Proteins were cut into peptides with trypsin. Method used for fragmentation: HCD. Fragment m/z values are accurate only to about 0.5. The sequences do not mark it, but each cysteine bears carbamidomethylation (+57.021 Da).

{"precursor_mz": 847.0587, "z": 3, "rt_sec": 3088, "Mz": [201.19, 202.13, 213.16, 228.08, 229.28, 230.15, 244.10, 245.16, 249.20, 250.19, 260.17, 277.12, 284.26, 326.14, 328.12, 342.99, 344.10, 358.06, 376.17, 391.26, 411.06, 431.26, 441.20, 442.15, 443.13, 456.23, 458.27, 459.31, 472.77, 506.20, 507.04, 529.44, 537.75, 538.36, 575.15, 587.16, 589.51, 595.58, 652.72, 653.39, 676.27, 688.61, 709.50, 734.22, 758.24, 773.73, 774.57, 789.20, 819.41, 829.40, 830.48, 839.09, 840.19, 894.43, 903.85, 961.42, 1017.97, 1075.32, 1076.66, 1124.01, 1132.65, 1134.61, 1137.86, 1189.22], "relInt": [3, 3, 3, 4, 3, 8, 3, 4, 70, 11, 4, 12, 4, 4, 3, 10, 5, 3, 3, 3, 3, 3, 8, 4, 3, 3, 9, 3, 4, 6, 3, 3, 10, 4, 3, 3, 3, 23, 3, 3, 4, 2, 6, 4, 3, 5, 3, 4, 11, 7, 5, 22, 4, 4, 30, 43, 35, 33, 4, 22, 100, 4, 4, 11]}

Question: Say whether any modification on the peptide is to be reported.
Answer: No modification to report.

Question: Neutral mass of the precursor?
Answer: 2538.154 Da, from (m/z − 1.00728) × 3.

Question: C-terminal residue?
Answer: Arginine, written R.

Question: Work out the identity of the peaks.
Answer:
- 249.20: a2
- 277.12: b2
- 342.99: y2-H2O
- 391.26: b3
- 441.20: y3-NH3
- 458.27: y3
- 459.31: y3 M+1
- 506.20: b4
- 537.75: y8++
- 595.58: y9++
- 652.72: y10++
- 676.27: y5
- 709.50: y11++
- 734.22: b6
- 839.09: y13++
- 903.85: y14++
- 961.42: y15++
- 1017.97: y16++
- 1075.32: y17++

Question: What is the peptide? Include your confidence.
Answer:
#1 YINDLDEMQIDDREISMPWR | confident, 99%

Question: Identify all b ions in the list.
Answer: b2, b3, b4 and b6.

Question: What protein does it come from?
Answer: Polyketide synthase PksN (pksN, O31782), residues 3658 to 3677.

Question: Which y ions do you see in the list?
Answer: y3, y5, y8, y9, y10, y11, y13, y14, y15, y16 and y17.